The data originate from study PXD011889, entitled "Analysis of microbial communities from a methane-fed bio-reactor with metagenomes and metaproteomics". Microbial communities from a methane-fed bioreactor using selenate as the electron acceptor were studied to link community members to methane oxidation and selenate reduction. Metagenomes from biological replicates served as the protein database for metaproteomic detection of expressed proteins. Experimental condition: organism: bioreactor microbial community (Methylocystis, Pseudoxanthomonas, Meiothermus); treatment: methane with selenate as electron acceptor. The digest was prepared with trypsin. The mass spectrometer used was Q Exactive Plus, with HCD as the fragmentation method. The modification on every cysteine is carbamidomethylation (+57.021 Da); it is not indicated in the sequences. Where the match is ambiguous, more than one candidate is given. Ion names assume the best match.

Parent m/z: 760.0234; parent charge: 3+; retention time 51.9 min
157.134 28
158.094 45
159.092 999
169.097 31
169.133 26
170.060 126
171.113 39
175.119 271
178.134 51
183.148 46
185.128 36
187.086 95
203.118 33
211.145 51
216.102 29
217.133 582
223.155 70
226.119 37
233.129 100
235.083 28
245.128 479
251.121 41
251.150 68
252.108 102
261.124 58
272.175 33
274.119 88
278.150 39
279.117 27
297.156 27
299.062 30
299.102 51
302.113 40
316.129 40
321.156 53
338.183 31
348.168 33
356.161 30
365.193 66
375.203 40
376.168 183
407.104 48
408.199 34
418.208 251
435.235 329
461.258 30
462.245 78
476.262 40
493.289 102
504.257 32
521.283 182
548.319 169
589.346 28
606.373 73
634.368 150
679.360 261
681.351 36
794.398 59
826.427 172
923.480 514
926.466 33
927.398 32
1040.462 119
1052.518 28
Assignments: 175.119 -> y1, 338.183 -> y2, 435.235 -> y3, 548.319 -> y4, 679.360 -> y5, 826.427 -> y6, 923.480 -> y7, 462.245 -> y7 2+, 1052.518 -> y8, 171.113 -> b2, 521.283 -> b5, 634.368 -> b6, 794.398 -> b7, 1040.462 -> b9, 158.094 -> y1-NH3, 321.156 -> y2-NH3, 418.208 -> y3-NH3, 504.257 -> b5-NH3, 493.289 -> a5, 606.373 -> a6, 183.148 -> internal LP-CO, 211.145 -> internal LP, 217.133 -> internal PF-CO, 223.155 -> internal HI-CO, 233.129 -> internal PY-CO, 245.128 -> internal PF, 251.121 -> internal FM-CO, 251.150 -> internal HI, 252.108 -> internal NH, 261.124 -> internal PY, 274.119 -> internal DW-CO, 279.117 -> internal FM, 302.113 -> internal DW, 316.129 -> internal WE, 365.193 -> internal NHI, 376.168 -> internal PFM, 407.104 -> internal CMD, 408.199 -> internal GVNH, 159.092 -> immonium W
Peptide call: LGVNHICMDWEPFMLPYR
Estimated confidence: 99%
Molecular formula: C104H152N26O26S3; Mass error: -2.2 ppm; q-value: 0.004; Observed mass: 2277.048 Da; Residues whose order the peaks leave open: L1-G2, V3-H5, M8-D9